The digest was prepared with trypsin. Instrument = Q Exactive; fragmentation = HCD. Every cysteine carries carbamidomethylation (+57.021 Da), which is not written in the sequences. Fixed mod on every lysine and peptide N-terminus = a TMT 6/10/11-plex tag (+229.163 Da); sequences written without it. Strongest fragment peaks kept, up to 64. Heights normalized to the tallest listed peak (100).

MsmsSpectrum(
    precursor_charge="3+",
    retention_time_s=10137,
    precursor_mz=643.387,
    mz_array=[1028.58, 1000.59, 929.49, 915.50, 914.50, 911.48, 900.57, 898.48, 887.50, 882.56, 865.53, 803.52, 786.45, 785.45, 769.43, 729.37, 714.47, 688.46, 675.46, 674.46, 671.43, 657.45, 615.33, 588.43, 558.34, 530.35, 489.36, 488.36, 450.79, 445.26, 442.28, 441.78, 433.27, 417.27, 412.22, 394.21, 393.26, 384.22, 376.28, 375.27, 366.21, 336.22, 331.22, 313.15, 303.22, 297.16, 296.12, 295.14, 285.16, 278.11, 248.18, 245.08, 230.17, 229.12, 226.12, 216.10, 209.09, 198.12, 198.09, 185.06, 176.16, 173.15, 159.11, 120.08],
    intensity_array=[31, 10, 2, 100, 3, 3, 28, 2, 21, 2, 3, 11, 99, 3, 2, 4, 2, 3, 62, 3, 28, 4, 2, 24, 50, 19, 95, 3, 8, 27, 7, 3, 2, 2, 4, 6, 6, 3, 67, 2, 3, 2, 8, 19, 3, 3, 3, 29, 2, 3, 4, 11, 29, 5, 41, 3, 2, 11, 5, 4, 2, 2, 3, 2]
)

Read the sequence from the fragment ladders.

The precursor's neutral mass is 1927.139 Da, given m/z 643.387 and charge 3+.

y ions: C-terminus first, starting mass water plus a proton (19.018):
y1 376.28: +357.26 = K(+229.16)
y2 489.36: +113.08 = L/I
y3 588.43: +99.07 = V
y4 675.46: +87.03 = S
y5 803.52: +128.06 = Q
y6 900.57: +97.05 = P
The last y ion falls 1027.58 short of MH+, which corresponds to a gap (residues unknown)

b series | from N-terminus | start H+ (1.007):
b1 331.22: +330.21 = T with the terminal +229.16
b2 445.26: +114.04 = N
b3 558.34: +113.08 = L/I
b4 671.43: +113.09 = L/I
b5 786.45: +115.02 = D
b6 915.50: +129.05 = E
b7 1028.58: +113.08 = L/I

The spectrum is assigned to TNLLDELPQSVLK, calculated mass 1927.140 Da. The ladders do not distinguish L from I.

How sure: confident
Interpreted peaks:
internal-QS-H2O 198.09
internal-PQ-CO 198.12
internal-QS 216.10
internal-PQ 226.12
internal-LD 229.12
whole tag 230.17
internal-DE 245.08
internal-PQS-H2O 295.14
a1+ 303.22
internal-PQS 313.15
b1+ 331.22
y1+ 376.28
y5-H2O++ 393.26
internal-PQSV 412.22
a2+ 417.27
y6-H2O++ 441.78
y6-NH3++ 442.28
b2+ 445.26
y6++ 450.79
y2+ 489.36
a3+ 530.35
b3+ 558.34
y3+ 588.43
y4-H2O+ 657.45
b4+ 671.43
y4+ 675.46
b5-NH3+ 769.43
b5+ 786.45
y5+ 803.52
y6-H2O+ 882.56
a6+ 887.50
b6-NH3+ 898.48
y6+ 900.57
b6+ 915.50
a7+ 1000.59
b7+ 1028.58